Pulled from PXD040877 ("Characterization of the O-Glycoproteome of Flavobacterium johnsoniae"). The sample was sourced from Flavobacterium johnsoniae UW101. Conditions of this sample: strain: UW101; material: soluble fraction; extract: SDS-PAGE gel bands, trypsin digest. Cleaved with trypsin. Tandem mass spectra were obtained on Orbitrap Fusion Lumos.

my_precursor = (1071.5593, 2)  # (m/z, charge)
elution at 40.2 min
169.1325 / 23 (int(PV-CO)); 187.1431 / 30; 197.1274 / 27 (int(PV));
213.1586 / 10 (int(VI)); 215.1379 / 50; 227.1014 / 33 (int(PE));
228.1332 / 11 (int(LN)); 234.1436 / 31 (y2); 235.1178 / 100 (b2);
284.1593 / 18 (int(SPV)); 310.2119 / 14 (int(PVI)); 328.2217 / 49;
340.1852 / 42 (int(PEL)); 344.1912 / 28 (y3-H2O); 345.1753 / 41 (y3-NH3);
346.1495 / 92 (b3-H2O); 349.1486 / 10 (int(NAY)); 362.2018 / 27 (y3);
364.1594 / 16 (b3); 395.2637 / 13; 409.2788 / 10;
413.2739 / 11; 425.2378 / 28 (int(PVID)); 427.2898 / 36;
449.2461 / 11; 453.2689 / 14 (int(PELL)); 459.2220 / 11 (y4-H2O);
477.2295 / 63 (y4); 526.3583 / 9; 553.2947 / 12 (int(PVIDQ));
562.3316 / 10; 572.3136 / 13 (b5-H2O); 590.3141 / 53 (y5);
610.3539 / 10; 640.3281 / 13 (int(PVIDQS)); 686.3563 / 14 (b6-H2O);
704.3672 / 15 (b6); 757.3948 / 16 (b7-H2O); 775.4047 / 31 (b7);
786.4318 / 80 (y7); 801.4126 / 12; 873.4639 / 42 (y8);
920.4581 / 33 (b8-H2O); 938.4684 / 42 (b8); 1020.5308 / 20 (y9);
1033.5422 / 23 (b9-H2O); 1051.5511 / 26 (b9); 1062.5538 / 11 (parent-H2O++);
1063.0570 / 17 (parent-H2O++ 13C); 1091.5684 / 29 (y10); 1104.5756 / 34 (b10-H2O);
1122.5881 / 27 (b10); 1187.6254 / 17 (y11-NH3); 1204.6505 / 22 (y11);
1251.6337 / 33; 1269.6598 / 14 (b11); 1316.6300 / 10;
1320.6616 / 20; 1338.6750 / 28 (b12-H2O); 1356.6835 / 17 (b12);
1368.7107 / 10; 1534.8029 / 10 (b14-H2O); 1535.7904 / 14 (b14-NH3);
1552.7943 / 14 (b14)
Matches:
1. HPELLNAYIAFSPVIDQSK (99%)
PTMs: none
Elemental formula: C99H152N24O29
Mass error: -5.4 ppm
Bond coverage: 13 of 18
Protein: Alpha/beta hydrolase fold protein (Fjoh_4606, A5FB12)
Organism: Flavobacterium johnsoniae
Neutral mass: 2141.104 Da
Stretches of unproven order: H1-P2, L4-N6, P13-V14, S18-K19